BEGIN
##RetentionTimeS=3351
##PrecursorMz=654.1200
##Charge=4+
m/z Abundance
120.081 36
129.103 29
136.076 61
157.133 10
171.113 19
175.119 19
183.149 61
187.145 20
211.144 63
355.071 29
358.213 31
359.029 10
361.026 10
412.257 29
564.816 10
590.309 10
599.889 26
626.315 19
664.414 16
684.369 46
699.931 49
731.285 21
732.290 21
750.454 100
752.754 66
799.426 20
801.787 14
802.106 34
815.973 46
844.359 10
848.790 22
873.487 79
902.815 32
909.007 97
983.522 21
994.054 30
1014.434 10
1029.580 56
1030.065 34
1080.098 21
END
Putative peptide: PLFPTAGLADMTAELQKKLEKRR - high, 99%
PTMs: none
Calculated monoisotopic mass: 2612.4472 Da
Precursor mass error: +1.4 ppm
Matched intensity: 67%
Cleavages seen: 14 of 22
Protein match: Signal-transducing adaptor protein 2 (STAP2, Q9UGK3)
Measured neutral mass: 2612.451 Da
Order not shown by the fragments: P1-L2, L15-R22
Assigned peaks:
y12++: 750.454
y15++: 909.007
y14++: 873.487
y20+++: 752.754
b2: 211.144
a2: 183.149
y18++: 1029.580
y11++: 699.931
y13++: 815.973
b7: 684.369
immonium F: 120.081
b3: 358.213
y17++: 994.054
y9++: 599.889
b10: 983.522
y19++: 1080.098
int(GL): 171.113
y1: 175.119
y10++: 664.414
y20++++: 564.816

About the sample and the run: The analysed material came from Homo sapiens. Fragmentation: HCD.